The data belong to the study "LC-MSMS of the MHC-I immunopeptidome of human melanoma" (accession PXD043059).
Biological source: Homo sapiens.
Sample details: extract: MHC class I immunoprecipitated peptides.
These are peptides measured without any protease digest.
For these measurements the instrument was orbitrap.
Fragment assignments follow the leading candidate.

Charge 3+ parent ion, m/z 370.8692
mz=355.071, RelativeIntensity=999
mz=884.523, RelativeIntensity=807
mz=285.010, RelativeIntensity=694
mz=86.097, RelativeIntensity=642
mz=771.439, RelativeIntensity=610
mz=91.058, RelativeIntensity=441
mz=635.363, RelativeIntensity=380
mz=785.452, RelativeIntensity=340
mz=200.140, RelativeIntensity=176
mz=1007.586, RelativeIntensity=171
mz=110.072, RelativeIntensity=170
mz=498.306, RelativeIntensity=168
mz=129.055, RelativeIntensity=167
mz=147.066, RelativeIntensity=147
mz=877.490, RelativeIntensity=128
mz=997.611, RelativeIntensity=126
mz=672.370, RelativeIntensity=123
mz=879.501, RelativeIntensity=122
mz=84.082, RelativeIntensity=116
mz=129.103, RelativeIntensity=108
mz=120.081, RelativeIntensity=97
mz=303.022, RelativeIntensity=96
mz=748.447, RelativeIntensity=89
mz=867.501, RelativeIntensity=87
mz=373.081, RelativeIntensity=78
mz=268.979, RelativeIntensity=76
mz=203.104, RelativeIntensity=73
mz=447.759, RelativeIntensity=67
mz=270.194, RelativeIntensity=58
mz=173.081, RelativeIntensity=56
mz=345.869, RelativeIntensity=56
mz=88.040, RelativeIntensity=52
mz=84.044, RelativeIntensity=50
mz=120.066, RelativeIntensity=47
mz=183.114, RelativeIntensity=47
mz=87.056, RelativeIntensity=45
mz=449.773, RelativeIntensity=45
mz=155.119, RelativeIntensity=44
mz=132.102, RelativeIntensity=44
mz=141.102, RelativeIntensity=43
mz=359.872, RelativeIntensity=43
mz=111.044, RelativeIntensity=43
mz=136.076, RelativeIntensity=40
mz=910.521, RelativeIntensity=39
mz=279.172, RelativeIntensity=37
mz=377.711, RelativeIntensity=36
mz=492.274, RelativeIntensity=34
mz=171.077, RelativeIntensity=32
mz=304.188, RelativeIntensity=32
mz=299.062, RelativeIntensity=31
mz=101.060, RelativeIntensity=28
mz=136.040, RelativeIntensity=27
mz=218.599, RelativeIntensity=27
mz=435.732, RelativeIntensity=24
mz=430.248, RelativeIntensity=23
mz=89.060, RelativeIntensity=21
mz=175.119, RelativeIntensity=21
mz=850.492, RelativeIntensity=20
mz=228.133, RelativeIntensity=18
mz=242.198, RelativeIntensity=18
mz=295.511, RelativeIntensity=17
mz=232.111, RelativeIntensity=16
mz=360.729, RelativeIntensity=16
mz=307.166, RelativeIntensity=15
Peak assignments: {"120.066": "y1", "270.194": "b2", "498.306": "b4", "635.363": "b5", "748.447": "b6", "877.490": "b7", "430.248": "b7-H2O++", "242.198": "a2", "84.044": "imm E-H2O", "86.097": "imm L/I", "87.056": "imm N", "88.040": "imm D", "110.072": "imm H"}
Ranking:
1. RLIDHLENT	very strong, 99%
Modified residues: none; Mass error: +2.6 ppm; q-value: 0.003; Protein: Probable ATP-dependent RNA helicase DDX47 (DDX47, Q9H0S4); Protein positions: 152-160; Species: Homo sapiens; Precursor neutral mass: 1109.586 Da; Order not shown by the fragments: R1-L2, I3-D4